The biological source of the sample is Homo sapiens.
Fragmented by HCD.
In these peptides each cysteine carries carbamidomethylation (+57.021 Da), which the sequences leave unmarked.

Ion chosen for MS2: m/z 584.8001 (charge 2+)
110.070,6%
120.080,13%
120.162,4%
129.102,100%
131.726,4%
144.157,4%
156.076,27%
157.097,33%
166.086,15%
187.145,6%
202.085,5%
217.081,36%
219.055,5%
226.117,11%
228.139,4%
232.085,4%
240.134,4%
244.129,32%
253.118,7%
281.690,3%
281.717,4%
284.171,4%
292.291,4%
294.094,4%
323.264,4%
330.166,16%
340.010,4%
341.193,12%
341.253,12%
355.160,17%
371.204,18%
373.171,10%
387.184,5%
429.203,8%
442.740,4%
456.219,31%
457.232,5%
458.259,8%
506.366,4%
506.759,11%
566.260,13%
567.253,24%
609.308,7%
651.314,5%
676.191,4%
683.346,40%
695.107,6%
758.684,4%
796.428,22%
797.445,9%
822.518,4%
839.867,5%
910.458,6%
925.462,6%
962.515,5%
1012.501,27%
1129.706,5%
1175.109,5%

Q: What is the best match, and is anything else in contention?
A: GVSEIVQN[Deamidated]GKH (prob. 99%)

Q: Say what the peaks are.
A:
mz,ion
156.076,y1
284.171,y2
341.193,y3
456.219,y4
683.346,y6
796.428,y7
1012.501,y9
506.759,y9^2
157.097,b2
244.129,b3
373.171,b4
567.253,y5-NH3
226.117,b3-H2O
355.160,b4-H2O
129.102,a2
217.081,int. SE
330.166,int. SEI
110.070,immonium H

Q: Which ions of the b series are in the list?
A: b2, b3 and b4.

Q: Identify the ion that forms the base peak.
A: The ion at m/z 129.102 is a2, corresponding to the first 2 residues (GV), charge 1+, minus CO.

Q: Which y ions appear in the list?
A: y1, y2, y3, y4, y6, y7 and y9.